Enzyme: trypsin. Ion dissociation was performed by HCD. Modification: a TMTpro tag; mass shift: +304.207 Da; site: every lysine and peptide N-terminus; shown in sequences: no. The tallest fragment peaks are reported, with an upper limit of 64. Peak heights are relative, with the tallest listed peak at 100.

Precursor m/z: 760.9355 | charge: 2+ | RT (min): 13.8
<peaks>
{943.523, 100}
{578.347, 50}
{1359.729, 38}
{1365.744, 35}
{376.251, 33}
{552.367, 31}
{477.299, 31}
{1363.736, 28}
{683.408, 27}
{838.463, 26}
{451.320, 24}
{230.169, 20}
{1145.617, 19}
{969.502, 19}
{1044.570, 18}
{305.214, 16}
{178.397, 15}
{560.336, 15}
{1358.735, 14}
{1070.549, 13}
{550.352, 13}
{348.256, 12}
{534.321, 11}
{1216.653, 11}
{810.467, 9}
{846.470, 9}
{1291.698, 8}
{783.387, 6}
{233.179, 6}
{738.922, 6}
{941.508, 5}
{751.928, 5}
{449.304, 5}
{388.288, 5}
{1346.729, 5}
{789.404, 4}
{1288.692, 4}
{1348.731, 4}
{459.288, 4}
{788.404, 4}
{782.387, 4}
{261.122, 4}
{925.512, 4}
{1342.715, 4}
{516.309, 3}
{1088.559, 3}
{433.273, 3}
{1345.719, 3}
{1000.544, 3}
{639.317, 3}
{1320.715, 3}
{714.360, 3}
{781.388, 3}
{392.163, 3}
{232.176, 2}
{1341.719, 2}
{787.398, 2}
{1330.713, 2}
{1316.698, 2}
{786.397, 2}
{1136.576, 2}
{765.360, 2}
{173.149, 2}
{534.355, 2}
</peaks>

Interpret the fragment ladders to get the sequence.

The neutral mass calculated from the precursor m/z 760.9355 and charge 2+ is 1519.856 Da.

y series from the C-terminal end, starting value H2O + H+ (19.018):
y1 451.320: +432.302 = K(+304.21)
y2 552.367: +101.047 = T
y3 683.408: +131.041 = M
y4 846.470: +163.062 = Y
y5 943.523: +97.053 = P
y6 1044.570: +101.047 = T
y7 1145.617: +101.047 = T
MH+ exceeds the last y ion by 375.25, corresponding to A with the terminal +304.21

b-ion series, N-terminus onward, starting at 1.007 (a proton):
b1 376.251: +375.244 = A with the terminal +304.21
b2 477.299: +101.048 = T
b3 578.347: +101.048 = T
b5 838.463: +260.116 = maybe L/I + M(+15.99), or P + Y; order not shown
b6 969.502: +131.039 = M
b7 1070.549: +101.047 = T
What is left from the last b ion to MH+ less water: 432.30 = K(+304.21)

The matched peptide reads ATTPYMTK and has a calculated mass of 1519.857 Da.

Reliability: 99%
Explained peaks:
* 451.320 = y1
* 552.367 = y2
* 683.408 = y3
* 846.470 = y4
* 943.523 = y5
* 1044.570 = y6
* 1145.617 = y7
* 376.251 = b1
* 477.299 = b2
* 578.347 = b3
* 838.463 = b5
* 969.502 = b6
* 1070.549 = b7
* 534.355 = y2-H2O
* 925.512 = y5-H2O
* 459.288 = b2-H2O
* 560.336 = b3-H2O
* 348.256 = a1
* 449.304 = a2
* 550.352 = a3
* 810.467 = a5
* 941.508 = a6
* 751.928 = p-H2O²⁺
* 261.122 = PY internal
* 392.163 = PYM internal
* 305.214 = cleaved tag